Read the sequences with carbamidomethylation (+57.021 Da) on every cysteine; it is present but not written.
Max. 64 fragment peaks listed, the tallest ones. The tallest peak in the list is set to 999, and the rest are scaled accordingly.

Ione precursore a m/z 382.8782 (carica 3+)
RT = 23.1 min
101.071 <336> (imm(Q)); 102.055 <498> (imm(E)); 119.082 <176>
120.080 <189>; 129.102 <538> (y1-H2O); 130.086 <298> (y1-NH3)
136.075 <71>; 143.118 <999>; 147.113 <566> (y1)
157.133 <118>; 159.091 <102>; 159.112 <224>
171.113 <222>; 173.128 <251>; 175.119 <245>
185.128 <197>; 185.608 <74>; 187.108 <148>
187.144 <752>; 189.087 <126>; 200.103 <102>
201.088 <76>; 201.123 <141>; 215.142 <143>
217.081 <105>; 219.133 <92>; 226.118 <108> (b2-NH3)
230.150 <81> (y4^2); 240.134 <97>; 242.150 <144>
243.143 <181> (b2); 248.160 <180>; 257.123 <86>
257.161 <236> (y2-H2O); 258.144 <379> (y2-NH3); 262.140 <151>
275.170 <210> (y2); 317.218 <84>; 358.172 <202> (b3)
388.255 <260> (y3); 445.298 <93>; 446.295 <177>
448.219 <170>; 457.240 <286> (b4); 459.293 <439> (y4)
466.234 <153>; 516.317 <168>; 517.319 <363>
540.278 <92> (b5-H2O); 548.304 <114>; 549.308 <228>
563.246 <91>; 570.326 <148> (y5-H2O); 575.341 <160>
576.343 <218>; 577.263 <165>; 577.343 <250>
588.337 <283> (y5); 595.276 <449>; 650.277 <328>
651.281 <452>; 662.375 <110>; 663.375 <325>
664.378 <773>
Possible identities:
- NKDVTEALQK with an M+1 precursor 90%
Elemental formula: C48H84N14O18
Monoisotopic mass: 1144.6088 Da
Backbone bonds with an ion: 8 of 9
Stretches of unproven order: N1-K2

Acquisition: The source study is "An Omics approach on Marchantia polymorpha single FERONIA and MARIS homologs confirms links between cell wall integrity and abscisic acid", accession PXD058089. This one is from Marchantia polymorpha. Sample conditions: run type: fraction series; material: thallus with rhizoids; pooled conditions: Tak-1, Tak-2, Mpfer-1, Mpmri-1; extract: strong cation exchange fractionation; fraction: SCX fraction 6. Digestion was done with trypsin. Instrument: Q Exactive Plus, HCD.